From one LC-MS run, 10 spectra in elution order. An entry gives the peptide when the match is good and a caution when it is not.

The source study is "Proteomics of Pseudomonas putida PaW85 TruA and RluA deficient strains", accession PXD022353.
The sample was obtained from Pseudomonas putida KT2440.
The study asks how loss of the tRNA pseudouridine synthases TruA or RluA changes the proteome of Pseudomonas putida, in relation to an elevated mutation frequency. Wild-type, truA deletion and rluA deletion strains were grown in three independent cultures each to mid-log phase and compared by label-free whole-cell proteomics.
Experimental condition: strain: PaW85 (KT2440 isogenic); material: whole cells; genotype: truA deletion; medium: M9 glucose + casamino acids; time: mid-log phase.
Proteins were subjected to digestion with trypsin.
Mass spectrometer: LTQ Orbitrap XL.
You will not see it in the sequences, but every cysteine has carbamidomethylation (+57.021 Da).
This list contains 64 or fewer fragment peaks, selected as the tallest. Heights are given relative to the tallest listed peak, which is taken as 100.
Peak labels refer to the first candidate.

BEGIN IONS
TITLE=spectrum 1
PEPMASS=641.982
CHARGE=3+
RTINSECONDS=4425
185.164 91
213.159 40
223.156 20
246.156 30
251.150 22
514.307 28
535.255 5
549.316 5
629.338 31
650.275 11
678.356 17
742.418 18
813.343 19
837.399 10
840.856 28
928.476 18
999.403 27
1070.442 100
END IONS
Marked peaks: a2 at 223.156 | b2 at 251.150 | y5 at 514.307 | b6 at 549.316 | y6 at 629.338 | b7 at 678.356 | y7 at 742.418 | y17²⁺ at 837.399 | y9 at 928.476
Call: HLAGVAEASCGELDGGRPK (high, 90%)
Theoretical neutral mass: 1922.9269 Da
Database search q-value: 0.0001
Taxon: Pseudomonas putida
Residues whose order the peaks leave open: H1-L2, A3-A6, A8-C10, G11-E12, G15-K19

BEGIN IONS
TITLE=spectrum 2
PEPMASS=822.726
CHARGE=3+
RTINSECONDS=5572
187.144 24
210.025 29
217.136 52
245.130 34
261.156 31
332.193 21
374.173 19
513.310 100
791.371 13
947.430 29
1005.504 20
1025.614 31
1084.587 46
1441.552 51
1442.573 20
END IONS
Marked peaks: a2 at 217.136 | b2 at 245.130 | y2 at 261.156 | y3 at 332.193 | b3 at 374.173 | y10²⁺ at 513.310 | y17²⁺ at 947.430 | y10 at 1025.614 | b12 at 1441.552
Call: MLEAKEYDDACDPKQAVAVANK (high, 90%)
Theoretical neutral mass: 2465.1567 Da
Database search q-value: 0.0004
Taxon: Pseudomonas putida
Residues whose order the peaks leave open: M1-L2, A4-K5, E6-D12, P13-V19, N21-K22

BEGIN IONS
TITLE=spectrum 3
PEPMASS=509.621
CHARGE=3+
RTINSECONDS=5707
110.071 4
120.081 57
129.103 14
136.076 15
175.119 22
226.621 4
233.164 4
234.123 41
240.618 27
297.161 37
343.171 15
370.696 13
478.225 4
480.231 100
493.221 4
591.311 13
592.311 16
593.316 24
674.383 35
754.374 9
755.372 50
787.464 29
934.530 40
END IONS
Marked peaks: H immonium at 110.071 | F immonium at 120.081 | y1-H2O at 129.103 | b4²⁺ at 240.618 | b5²⁺ at 297.161 | b3 at 343.171 | b6²⁺ at 370.696 | b4 at 480.231 | b5 at 593.316 | y5 at 674.383 | y6 at 787.464 | y7 at 934.530
Call: RADHIFIEELRK (high, 90%)
Theoretical neutral mass: 1525.8365 Da
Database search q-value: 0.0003
Taxon: Pseudomonas putida
Residues whose order the peaks leave open: R1-D3, E8-K12

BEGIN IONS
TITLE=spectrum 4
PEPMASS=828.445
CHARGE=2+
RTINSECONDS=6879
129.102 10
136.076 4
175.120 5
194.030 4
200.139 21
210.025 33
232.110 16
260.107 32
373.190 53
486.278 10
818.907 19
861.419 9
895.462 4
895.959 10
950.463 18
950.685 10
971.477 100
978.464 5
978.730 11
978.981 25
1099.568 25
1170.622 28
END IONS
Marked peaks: y1 at 175.120 | internal AK at 200.139 | a2 at 232.110 | b2 at 260.107 | b3 at 373.190 | b4 at 486.278 | y9 at 971.477 | y10 at 1099.568 | y11 at 1170.622
Call: CVLLAKPEDVDAVAR (high, 90%)
Theoretical neutral mass: 1654.8712 Da
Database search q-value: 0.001
Taxon: Pseudomonas putida
Residues whose order the peaks leave open: C1-V2, P7-A14

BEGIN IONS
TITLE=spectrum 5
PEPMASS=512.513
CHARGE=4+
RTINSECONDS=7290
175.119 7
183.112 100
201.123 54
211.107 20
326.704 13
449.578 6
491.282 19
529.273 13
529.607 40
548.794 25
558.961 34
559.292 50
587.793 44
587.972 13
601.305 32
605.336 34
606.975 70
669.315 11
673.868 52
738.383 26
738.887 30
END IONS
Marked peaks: y1 at 175.119 | a2 at 201.123 | b2-H2O at 211.107 | y5²⁺ at 326.704 | y11³⁺ at 449.578 | y8²⁺ at 491.282 | y9²⁺ at 548.794 | y14³⁺ at 558.961 | y14³⁺ M+1 at 559.292 | y15³⁺ at 587.972 | y10²⁺ at 605.336 | y16³⁺ at 606.975 | y11²⁺ at 673.868 | y12²⁺ at 738.383 | y12²⁺ M+1 at 738.887
Call: EVGSAQEHLDSIEAHLRR (very high, 99%)
Theoretical neutral mass: 2046.0243 Da
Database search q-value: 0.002
Taxon: Pseudomonas putida
Residues whose order the peaks leave open: E1-V2, A5-Q6, S11-E13, A14-R17

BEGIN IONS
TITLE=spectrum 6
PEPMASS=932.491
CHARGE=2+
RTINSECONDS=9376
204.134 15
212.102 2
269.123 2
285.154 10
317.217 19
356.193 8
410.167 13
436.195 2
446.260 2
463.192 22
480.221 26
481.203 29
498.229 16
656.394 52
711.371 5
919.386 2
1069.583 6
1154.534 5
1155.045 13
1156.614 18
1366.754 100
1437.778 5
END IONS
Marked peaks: y2 at 204.134 | internal PN at 212.102 | internal GPN at 269.123 | y3 at 317.217 | b5-NH3 at 410.167 | y4 at 446.260 | b6-H2O at 480.221 | b6-NH3 at 481.203 | b6 at 498.229 | y6 at 656.394 | y10 at 1069.583 | y11 at 1156.614 | y13 at 1366.754 | y14 at 1437.778
Call: GTGPNAPISGDLQPLEIGK (high, 90%)
Theoretical neutral mass: 1862.9738 Da
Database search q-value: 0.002
Taxon: Pseudomonas putida
Residues whose order the peaks leave open: G1-N5, P7-I8, G10-Q13, P14-L15, G18-K19

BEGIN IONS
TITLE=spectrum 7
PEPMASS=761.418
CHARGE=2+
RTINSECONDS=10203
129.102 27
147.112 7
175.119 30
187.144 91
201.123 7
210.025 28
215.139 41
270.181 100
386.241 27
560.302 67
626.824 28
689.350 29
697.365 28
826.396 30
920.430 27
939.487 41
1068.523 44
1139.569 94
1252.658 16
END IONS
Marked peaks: a2 at 129.102 | y1 at 147.112 | b3 at 270.181 | y5 at 560.302 | y11²⁺ at 626.824 | y6 at 697.365 | y7 at 826.396 | y8 at 939.487 | y9 at 1068.523 | y10 at 1139.569 | y11 at 1252.658
Call: VGLLAEIEHGVQEK (very high, 99%)
Theoretical neutral mass: 1520.8199 Da
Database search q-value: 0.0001
Taxon: Pseudomonas putida
Residues whose order the peaks leave open: V1-L3, G10-E13

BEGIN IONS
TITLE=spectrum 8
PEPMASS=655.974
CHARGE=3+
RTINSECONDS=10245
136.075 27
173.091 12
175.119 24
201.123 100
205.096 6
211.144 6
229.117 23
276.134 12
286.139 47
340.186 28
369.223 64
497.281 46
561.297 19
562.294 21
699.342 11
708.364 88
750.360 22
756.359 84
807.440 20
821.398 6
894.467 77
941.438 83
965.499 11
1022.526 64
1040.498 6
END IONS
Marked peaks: Y immonium at 136.075 | y1 at 175.119 | a2 at 201.123 | b2 at 229.117 | internal GAF at 276.134 | b3 at 286.139 | y3 at 369.223 | y4 at 497.281 | y6 at 699.342 | y7 at 756.359 | y9 at 941.438
Call: DLGMGAFYAVGQGSDQPPR (very high, 99%)
Theoretical neutral mass: 1964.9051 Da
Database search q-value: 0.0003
Taxon: Pseudomonas putida
Residues whose order the peaks leave open: D1-L2, M4-V10, G11-Q12, S14-D15

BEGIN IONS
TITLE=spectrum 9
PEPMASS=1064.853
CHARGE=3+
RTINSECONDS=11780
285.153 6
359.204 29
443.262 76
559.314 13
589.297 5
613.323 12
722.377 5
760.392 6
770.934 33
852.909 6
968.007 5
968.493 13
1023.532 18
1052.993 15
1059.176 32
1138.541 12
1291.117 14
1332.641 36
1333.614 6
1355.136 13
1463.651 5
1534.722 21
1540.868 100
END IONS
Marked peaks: b4 at 285.153 | y3 at 359.204 | y5 at 559.314 | b7 at 613.323 | y6 at 722.377 | b8 at 760.392 | y16²⁺ at 852.909 | y9 at 1023.532 | y20²⁺ at 1052.993 | prec-NH3³⁺ at 1059.176 | y10 at 1138.541 | y12 at 1332.641 | y25²⁺ at 1355.136 | y13 at 1463.651 | y14 at 1534.722
Call: AGGVAKEFNTIAVDDGIAMGHDGMLYSLPSR (high, 90%)
Theoretical neutral mass: 3191.5380 Da
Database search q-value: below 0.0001
Taxon: Pseudomonas putida
Residues whose order the peaks leave open: A1-V4, A5-K6, N9-I11, A12-D15, G16-I17, G20-H21, G23-L25, S27-L28, P29-R31

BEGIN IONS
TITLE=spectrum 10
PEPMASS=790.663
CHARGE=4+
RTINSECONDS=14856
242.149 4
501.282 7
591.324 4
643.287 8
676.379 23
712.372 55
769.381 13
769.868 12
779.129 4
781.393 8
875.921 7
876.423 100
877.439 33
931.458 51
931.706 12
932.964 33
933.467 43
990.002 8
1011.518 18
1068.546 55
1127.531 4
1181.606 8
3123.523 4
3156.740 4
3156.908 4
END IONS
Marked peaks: y4 at 501.282 | y11²⁺ at 591.324 | y6 at 712.372 | b13²⁺ at 769.868 | b16²⁺ at 933.467 | b17²⁺ at 990.002 | y9 at 1011.518 | y10 at 1068.546 | y11 at 1181.606
Call: RLIKTDFMAAFEDVDLILGPTTPNPAWK (low, 60%); another sequence or form (low, 40%)